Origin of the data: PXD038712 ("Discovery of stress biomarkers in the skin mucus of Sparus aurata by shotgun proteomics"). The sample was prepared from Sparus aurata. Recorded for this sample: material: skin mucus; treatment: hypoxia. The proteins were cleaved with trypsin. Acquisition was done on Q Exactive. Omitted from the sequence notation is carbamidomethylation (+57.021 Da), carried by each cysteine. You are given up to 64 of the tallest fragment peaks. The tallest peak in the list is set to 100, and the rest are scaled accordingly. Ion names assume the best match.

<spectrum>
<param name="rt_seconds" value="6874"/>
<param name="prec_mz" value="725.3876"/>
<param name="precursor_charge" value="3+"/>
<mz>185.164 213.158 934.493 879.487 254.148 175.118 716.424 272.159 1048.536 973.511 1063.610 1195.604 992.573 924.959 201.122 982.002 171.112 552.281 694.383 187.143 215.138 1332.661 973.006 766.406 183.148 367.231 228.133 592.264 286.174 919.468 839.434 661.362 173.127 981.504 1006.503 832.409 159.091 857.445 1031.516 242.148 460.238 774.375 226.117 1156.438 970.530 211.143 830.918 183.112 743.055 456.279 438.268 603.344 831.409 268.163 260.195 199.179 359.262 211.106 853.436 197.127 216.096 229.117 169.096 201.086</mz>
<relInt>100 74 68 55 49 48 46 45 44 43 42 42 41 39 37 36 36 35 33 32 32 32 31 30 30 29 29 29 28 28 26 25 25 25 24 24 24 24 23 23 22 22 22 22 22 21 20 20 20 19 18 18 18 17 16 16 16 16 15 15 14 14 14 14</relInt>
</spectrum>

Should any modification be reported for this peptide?
No.

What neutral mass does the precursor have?
With 1.00728 as the proton mass, (m/z − 1.00728) × 3 = 2173.141 Da.

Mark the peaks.
| m/z | ion |
|---|---|
| 175.118 | y1 |
| 603.344 | y5 |
| 766.406 | y6 |
| 934.493 | y8 |
| 1048.536 | y9 |
| 1195.604 | y10 |
| 1332.661 | y11 |
| 924.959 | y16(2+) |
| 981.504 | y17(2+) |
| 213.158 | b2 |
| 1031.516 | y9-NH3 |
| 185.164 | a2 |
| 982.002 | y17(2+) M+1 |

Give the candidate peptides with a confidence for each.
VLISVTTQHFNPAYVESIR
Estimated probability: 0.90
Runners-up: none

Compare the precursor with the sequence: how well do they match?
The theoretical m/z is 725.3917, which gives an error of -5.6 ppm.

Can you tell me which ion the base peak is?
The signal at m/z 185.164 corresponds to a2, namely the first 2 residues (VL), charge 1+, minus CO.

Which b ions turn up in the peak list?
b2.